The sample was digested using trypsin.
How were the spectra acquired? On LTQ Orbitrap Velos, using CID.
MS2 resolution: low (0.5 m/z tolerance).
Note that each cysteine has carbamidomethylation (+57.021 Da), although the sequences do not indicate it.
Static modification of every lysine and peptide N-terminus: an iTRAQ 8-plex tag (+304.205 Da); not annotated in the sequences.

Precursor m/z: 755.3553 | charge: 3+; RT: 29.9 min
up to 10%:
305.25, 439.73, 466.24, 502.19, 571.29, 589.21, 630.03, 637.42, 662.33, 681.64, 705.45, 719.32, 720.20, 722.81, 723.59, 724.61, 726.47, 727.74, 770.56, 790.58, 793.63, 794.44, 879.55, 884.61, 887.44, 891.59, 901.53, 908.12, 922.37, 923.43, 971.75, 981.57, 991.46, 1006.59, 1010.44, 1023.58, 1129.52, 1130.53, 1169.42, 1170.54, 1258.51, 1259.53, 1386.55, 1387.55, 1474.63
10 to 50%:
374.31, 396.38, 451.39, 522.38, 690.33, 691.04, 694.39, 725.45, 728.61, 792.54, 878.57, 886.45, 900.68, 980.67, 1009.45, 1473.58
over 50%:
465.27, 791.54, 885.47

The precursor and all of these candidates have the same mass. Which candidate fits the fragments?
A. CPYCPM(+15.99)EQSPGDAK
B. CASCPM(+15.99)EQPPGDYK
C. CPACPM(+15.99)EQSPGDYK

(A)
Looking at matched b and y ions, we get 19 for A, 4 for B and 4 for C.

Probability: 0.99
Marked peaks:
- y5^2, 396.38
- y6^2, 439.73
- y1, 451.39
- b1, 465.27
- b1 iso1, 466.24
- y2, 522.38
- b7^2, 630.03
- y3, 637.42
- y10-H2O^2, 681.64
- y10^2, 690.33
- y4, 694.39
- b3, 725.45
- b3 iso1, 726.47
- b9-H2O^2, 728.61
- y11^2, 770.56
- y5, 791.54
- y5 iso1, 792.54
- y6, 878.57
- y6 iso1, 879.55
- b4, 885.47
- b4 iso1, 886.45
- y13-H2O^2, 891.59
- y13^2, 900.68
- y7, 1006.59
- b6, 1129.52
- b6 iso1, 1130.53
- b7, 1258.51
- b7 iso1, 1259.53
- b8, 1386.55
- b8 iso1, 1387.55
- b9, 1473.58
- b9 iso1, 1474.63